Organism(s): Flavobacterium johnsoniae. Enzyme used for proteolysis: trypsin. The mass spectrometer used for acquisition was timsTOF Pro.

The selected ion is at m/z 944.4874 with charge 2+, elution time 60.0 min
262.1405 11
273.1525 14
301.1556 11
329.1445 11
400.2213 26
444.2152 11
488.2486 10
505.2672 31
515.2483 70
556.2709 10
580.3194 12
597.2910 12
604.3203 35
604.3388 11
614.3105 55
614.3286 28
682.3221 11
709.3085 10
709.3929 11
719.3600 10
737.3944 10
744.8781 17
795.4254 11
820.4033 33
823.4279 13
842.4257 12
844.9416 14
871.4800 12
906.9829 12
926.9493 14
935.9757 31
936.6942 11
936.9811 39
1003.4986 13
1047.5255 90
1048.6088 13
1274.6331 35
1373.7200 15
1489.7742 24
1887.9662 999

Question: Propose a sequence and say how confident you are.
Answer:
1. SNVVDVNINLTDVKDDK - 0.99

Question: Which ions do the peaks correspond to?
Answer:
262.14  y2
273.15  a3
301.16  b3
329.14  int. DVN
400.22  b4
505.27  y4
515.25  b5
597.29  b6-17
604.34  y5
614.31  b6
719.36  y6
744.88  y13(2+)
820.40  y7
823.43  b8-18
935.98  p-17(2+)
1047.53  y9
1373.72  y12
1887.97  p

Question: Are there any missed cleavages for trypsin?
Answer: 1, C-terminal to K14.

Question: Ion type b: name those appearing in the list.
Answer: b3, b4, b5 and b6.

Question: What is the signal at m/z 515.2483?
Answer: The signal at m/z 515.2483 corresponds to b5, namely the first 5 residues (SNVVD), charge 1+.

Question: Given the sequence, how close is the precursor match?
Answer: The theoretical m/z is 944.4865, which gives an error of +0.9 ppm.